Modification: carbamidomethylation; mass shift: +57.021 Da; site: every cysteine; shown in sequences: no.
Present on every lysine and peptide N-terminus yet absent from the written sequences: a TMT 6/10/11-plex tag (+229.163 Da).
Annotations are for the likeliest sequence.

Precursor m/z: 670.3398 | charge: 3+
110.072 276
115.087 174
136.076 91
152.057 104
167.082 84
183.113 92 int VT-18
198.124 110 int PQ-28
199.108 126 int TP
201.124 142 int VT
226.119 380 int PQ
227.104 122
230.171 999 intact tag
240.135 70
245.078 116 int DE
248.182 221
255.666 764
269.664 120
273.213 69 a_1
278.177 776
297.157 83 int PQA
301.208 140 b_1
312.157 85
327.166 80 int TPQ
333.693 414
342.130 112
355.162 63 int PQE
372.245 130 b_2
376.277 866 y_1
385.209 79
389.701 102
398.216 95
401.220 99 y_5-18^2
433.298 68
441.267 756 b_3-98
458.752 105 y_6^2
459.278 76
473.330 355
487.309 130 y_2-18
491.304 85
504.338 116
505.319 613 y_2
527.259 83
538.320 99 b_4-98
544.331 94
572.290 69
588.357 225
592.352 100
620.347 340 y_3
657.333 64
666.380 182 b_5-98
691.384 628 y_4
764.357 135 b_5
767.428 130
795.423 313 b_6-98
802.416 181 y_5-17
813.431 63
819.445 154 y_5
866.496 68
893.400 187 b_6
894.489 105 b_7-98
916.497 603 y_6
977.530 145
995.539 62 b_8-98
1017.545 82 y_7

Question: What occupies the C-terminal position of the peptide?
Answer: Lysine, i.e. K.

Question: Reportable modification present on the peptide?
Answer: Yes, this peptide has phosphorylation on S3.

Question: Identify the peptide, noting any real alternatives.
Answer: AAS[+79.9663]PQEVTPQADEK
Certainty: secure, 99%